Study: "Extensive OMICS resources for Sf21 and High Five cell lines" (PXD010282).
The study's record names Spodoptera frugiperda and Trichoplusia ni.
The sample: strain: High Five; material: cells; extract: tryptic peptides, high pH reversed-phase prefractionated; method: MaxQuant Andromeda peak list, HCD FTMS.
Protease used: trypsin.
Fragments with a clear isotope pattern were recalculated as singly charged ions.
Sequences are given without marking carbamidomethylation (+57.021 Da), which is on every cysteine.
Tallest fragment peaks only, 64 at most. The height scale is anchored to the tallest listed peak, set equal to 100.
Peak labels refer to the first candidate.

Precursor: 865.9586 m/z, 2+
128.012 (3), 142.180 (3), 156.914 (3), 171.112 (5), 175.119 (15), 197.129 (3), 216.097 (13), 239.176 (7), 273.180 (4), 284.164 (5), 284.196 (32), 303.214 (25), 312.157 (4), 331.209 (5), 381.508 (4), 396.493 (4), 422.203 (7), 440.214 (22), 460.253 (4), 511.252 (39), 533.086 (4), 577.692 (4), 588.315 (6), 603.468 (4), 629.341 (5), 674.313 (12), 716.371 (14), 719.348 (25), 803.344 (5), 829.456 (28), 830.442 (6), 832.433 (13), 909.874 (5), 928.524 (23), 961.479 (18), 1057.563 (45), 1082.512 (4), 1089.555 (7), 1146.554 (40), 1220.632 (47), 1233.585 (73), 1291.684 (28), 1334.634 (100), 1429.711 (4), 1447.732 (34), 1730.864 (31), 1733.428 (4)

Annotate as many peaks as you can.
1334.634	y12
1233.585	y11
1146.554	y10
1447.732	y13
284.196	b3
719.348	y6
961.479	y8
175.119	y1
832.433	y7
588.315	y5
331.209	y3
171.112	b2
460.253	y4
1429.711	y13-H2O

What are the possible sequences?
GIILTSGQEIMQEGVR 0.99

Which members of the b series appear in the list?
b2 and b3.

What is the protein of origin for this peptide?
CD109 antigen (LOC118266494, A0A9R0EV50, Spodoptera frugiperda), residues 782 to 797 (other genes whose proteins hold it: 2).

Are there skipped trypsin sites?
None present.